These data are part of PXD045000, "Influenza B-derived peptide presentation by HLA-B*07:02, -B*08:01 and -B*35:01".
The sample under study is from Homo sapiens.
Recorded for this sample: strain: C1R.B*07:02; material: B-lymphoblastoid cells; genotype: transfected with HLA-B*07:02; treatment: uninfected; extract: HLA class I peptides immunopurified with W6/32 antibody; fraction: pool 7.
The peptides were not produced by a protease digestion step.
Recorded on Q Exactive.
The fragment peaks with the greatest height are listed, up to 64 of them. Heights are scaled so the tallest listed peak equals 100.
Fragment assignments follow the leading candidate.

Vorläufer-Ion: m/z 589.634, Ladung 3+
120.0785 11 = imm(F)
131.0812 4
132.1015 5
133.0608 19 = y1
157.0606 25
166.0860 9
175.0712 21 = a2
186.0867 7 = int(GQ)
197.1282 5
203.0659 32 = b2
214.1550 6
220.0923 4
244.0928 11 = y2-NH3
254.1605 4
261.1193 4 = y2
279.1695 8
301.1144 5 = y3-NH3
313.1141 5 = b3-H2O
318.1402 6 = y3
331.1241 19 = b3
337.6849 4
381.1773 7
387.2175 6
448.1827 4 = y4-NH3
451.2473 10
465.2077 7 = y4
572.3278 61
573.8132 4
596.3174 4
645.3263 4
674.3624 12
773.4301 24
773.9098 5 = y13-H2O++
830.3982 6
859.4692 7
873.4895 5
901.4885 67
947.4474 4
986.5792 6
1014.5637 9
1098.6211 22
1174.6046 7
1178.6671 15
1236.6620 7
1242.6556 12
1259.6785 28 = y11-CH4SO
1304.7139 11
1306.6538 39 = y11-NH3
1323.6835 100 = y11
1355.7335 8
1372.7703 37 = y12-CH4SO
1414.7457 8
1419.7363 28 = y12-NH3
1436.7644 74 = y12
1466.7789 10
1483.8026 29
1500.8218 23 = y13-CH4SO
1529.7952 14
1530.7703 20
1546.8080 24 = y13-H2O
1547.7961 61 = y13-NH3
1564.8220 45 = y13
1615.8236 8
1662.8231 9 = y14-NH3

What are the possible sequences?
SDQLSM[Oxidation]LRNKLFGQN, very high

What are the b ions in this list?
b2 and b3.